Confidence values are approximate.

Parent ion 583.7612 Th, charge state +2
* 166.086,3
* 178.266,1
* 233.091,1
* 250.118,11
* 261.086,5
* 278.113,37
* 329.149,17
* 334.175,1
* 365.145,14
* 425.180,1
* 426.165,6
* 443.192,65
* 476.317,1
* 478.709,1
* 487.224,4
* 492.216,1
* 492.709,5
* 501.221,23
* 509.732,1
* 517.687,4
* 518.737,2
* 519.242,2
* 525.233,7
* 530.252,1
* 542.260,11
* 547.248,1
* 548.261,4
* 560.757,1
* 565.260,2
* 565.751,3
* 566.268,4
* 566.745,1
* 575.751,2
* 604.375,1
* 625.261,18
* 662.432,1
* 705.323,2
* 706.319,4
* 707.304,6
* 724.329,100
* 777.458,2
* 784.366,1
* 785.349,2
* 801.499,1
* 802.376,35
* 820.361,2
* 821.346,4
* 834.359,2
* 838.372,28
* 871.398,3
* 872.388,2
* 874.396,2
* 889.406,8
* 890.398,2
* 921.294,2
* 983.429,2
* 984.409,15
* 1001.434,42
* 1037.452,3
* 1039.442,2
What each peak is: 166.086 = y1 +F, 329.149 = y2 +Y, 443.192 = y3 +N, 542.260 = y4 +V, 705.323 = y5 +Y, 802.376 = y6 +P, 889.406 = y7 +S, 278.113 = b2 +NY, 365.145 = b3 +S, 625.261 = b5 +PY, 724.329 = b6 +V, 838.372 = b7 +N, 1001.434 = b8 +Y, 425.180 = y3-H2O, 426.165 = y3-NH3, 525.233 = y4-NH3, 785.349 = y6-NH3, 871.398 = y7-H2O, 872.388 = y7-NH3, 261.086 = b2-NH3, 706.319 = b6-H2O, 707.304 = b6-NH3, 820.361 = b7-H2O, 821.346 = b7-NH3, 983.429 = b8-H2O, 984.409 = b8-NH3, 250.118 = a2
Sequences that fit: {"NYSPYVNYF": "99%"}
Chemical formula: C57H71N11O16
Calculated mass: 1165.5080 Da
Precursor error: -0.2 ppm
Backbone bonds with an ion: 7 of 8
Protein: Probable C-mannosyltransferase DPY19L4 (DPY19L4, Q7Z388)
Organism: Homo sapiens
Measured neutral mass: 1165.508 Da

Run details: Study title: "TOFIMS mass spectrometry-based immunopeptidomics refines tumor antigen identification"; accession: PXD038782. Derived from Homo sapiens. Sample conditions: extract: HLA ligand immunoaffinity purification; method: Orbitrap Fusion Lumos DDA. Protease digestion: not performed. Fragmentation was done with CID.